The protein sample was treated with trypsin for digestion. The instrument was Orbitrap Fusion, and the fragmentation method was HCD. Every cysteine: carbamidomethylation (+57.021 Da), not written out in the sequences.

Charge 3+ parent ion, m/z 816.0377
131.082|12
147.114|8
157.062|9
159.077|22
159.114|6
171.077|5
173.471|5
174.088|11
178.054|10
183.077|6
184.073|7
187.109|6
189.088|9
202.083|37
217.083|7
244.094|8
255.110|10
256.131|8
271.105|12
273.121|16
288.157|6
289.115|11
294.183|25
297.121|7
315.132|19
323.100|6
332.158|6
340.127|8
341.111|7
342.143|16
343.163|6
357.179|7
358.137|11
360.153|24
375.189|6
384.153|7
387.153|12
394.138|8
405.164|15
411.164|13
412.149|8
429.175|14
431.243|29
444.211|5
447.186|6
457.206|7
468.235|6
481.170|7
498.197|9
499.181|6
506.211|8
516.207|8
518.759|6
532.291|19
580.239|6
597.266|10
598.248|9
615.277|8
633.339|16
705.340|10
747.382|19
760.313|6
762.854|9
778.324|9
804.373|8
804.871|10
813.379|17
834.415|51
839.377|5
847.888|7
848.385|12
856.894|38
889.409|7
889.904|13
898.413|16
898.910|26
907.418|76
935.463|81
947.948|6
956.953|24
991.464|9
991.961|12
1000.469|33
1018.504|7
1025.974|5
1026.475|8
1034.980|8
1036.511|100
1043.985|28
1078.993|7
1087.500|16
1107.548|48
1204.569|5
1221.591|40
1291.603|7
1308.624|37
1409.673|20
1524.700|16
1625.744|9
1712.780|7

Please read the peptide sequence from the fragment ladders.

Precursor m/z 816.0377 at 3+ works out to 2445.091 Da neutral mass.

y ladder from the C-terminus, baseline water + proton = 19.018:
y1 147.114: +128.096 = K
y2 294.183: +147.069 = F
y3 431.243: +137.060 = H
y4 532.291: +101.048 = T
y5 633.339: +101.048 = T
y6 747.382: +114.043 = N
y7 834.415: +87.033 = S
y8 935.463: +101.048 = T
y9 1036.511: +101.048 = T
y10 1107.548: +71.037 = A
y11 1221.591: +114.043 = N
y12 1308.624: +87.033 = S
y13 1409.673: +101.049 = T
y14 1524.700: +115.027 = D
y15 1625.744: +101.044 = T
y16 1712.780: +87.036 = S
From the last y ion to the whole peptide (MH+): 733.32 = an unread stretch

Here is the b series, read from the N-terminus and starting from a proton (1.007):
b2 159.077: +158.070 = tentatively A + S, or G + T, order unknown
b3 273.121: +114.044 = N
b4 360.153: +87.032 = S
b5 447.186: +87.033 = S

From b 447.186, y 1712.780 and the neutral mass: 287.14 = tentatively M + R, or T + W, order unknown

Sequence with mass gaps: <158.070>NSS<287.14>STDTSNATTSNTTHFK.

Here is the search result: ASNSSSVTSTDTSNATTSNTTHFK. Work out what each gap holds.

158.070 = AS (calculated 158.069)
287.14 = SVT (calculated 287.148)
The peptide's calculated mass is 2445.089 Da.

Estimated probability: 99%
Explained peaks: [(1036.511, "y(9)"), (935.463, "y(8)"), (907.418, "y(17)²⁺"), (834.415, "y(7)"), (1107.548, "y(10)"), (1221.591, "y(11)"), (856.894, "y(16)²⁺"), (1308.624, "y(12)"), (202.083, "internal SN"), (1000.469, "y(19)²⁺"), (431.243, "y(3)"), (1043.985, "y(20)²⁺"), (898.910, "y(17)-NH3²⁺"), (294.183, "y(2)"), (956.953, "y(18)²⁺"), (360.153, "b(4)"), (159.077, "b(2)"), (1409.673, "y(13)"), (747.382, "y(6)"), (532.291, "y(4)"), (813.379, "y(15)²⁺"), (273.121, "b(3)"), (342.143, "b(4)-H2O"), (633.339, "y(5)"), (1524.700, "y(14)"), (898.413, "y(17)-H2O²⁺"), (1087.500, "y(21)²⁺"), (405.164, "internal TSTD"), (429.175, "b(5)-H2O"), (848.385, "y(16)-NH3²⁺"), (131.082, "a(2)"), (991.961, "y(19)-NH3²⁺"), (271.105, "internal SNS-H2O"), (289.115, "internal SNS"), (174.088, "internal SN-CO"), (255.110, "b(3)-H2O"), (705.340, "y(13)²⁺"), (804.871, "y(15)-NH3²⁺"), (762.854, "y(14)²⁺"), (189.088, "internal TS"), (1625.744, "y(15)"), (991.464, "y(19)-H2O²⁺"), (516.207, "b(6)-H2O"), (615.277, "b(7)-H2O"), (804.373, "y(15)-H2O²⁺"), (147.114, "y(1)"), (1034.980, "y(20)-H2O²⁺"), (217.083, "internal TD"), (1078.993, "y(21)-NH3²⁺"), (1712.780, "y(16)"), (847.888, "y(16)-H2O²⁺"), (184.073, "internal SN-H2O"), (1291.603, "y(12)-NH3"), (1018.504, "y(9)-H2O"), (518.759, "y(9)²⁺"), (187.109, "internal SV"), (375.189, "internal SSVT"), (159.114, "internal SV-CO"), (447.186, "b(5)"), (332.158, "a(4)"), (288.157, "internal SVT"), (468.235, "y(8)²⁺"), (947.948, "y(18)-H2O²⁺"), (1204.569, "y(11)-NH3"), (171.077, "internal TS-H2O")]